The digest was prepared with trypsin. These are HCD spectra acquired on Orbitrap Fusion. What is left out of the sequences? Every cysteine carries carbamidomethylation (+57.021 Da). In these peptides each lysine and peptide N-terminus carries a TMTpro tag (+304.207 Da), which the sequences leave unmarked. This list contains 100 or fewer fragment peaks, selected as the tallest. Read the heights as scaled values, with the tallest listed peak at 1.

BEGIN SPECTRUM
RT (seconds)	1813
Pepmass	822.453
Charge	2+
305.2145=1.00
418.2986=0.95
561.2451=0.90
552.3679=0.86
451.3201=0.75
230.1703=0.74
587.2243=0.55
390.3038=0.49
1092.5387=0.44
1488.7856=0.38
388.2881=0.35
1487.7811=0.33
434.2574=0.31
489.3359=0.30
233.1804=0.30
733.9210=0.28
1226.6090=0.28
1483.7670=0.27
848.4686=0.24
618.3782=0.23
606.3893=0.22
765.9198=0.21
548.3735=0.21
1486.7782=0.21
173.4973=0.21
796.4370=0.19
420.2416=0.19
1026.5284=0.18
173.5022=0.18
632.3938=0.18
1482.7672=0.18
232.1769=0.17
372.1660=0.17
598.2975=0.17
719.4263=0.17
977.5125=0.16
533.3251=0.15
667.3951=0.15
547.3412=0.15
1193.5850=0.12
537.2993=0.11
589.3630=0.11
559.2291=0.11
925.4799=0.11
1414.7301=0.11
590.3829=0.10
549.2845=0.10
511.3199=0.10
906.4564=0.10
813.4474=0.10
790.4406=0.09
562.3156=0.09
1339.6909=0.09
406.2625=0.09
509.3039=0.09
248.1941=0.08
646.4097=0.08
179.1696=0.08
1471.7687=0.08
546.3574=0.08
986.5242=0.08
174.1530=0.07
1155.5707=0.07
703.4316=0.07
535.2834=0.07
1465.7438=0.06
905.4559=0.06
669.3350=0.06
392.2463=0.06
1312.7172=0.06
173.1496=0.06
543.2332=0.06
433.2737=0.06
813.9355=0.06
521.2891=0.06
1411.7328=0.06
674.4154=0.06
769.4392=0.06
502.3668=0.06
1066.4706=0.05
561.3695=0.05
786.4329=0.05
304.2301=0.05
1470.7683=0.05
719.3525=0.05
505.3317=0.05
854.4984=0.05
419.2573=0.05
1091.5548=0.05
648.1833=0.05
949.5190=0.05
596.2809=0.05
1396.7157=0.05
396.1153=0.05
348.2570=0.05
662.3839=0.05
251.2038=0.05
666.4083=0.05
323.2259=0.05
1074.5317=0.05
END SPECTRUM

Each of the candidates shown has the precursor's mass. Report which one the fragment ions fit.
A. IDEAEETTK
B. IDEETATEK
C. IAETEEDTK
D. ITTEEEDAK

(C)

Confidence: 99%
Fragment annotation: 305.2145 -> tag ion, 390.3038 -> a(1), 418.2986 -> b(1), 451.3201 -> y(1), 489.3359 -> b(2), 552.3679 -> y(2), 590.3829 -> a(3), 618.3782 -> b(3), 667.3951 -> y(3), 719.4263 -> b(4), 796.4370 -> y(4), 813.4474 -> parent-18^2, 813.9355 -> parent-17^2, 848.4686 -> b(5), 925.4799 -> y(5), 949.5190 -> a(6), 977.5125 -> b(6), 1026.5284 -> y(6), 1074.5317 -> b(7)-18, 1092.5387 -> b(7), 1155.5707 -> y(7), 1193.5850 -> b(8), 1226.6090 -> y(8)